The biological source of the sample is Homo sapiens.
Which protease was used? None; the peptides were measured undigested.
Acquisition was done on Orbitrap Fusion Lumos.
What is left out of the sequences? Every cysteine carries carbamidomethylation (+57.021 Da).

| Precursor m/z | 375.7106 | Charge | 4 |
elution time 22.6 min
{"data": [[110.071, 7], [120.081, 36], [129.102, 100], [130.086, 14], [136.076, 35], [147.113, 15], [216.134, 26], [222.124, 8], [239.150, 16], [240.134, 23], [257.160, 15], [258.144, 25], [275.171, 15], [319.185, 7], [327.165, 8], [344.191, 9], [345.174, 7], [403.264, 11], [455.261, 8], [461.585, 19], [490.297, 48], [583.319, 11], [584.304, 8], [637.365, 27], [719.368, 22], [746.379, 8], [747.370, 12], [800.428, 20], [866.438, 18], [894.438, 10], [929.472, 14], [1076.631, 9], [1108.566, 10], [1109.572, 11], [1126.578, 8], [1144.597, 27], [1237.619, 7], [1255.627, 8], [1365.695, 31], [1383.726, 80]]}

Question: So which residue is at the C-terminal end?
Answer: Residue: lysine (K).

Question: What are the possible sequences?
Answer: VQKSKEYFSKQK, 0.99

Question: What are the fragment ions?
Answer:
y1+	147.113
y2+	275.171
y3+	403.264
y4+	490.297
y5+	637.365
y5++	319.185
y6+	800.428
y7+	929.472
y9+	1144.597
y1-H2O+	129.102
y1-NH3+	130.086
y2-H2O+	257.160
y2-NH3+	258.144
y9-H2O+	1126.578
y11-NH3+	1383.726
internal KS	216.134
internal SKE-H2O	327.165
internal QKS	344.191
internal SKE	345.174
imm F	120.081
imm Y	136.076

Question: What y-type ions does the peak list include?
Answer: y1, y2, y3, y4, y5, y6, y7 and y9.